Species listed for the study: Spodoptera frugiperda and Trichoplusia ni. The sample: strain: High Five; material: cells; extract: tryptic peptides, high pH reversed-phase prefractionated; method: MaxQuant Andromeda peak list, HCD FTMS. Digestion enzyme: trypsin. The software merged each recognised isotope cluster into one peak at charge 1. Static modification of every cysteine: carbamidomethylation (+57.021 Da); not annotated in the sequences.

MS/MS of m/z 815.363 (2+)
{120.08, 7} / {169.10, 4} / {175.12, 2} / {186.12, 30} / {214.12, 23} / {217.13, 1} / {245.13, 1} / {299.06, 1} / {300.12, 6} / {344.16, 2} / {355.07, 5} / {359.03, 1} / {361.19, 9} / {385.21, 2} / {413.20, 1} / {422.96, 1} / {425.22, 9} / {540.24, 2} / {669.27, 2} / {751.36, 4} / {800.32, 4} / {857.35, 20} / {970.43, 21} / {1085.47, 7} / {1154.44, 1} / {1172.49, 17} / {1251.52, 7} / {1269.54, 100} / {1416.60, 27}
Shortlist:
1. NVFPSDLGMEDYSR | confident
Formula: C70H104N18O25S; Calculated mass: 1628.7141 Da; Share of listed intensity explained: 89%; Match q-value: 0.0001; Source protein: Uncharacterized protein LOC113498263 (LOC113498263, A0A7E5W065); Residues: 232-245; Species: Trichoplusia ni; Stretches of unproven order: N1-V2, S5-D6, M9-E10, Y12-S13
Explained peaks: 120.08 -> imm F | 175.12 -> y1 | 186.12 -> a2 | 214.12 -> b2 | 245.13 -> y2-NH3 | 300.12 -> int. PSD | 344.16 -> b3-NH3 | 361.19 -> b3 | 413.20 -> int. PSDL | 425.22 -> y3 | 540.24 -> y4 | 800.32 -> y6 | 857.35 -> y7 | 970.43 -> y8 | 1172.49 -> y10 | 1269.54 -> y11 | 1416.60 -> y12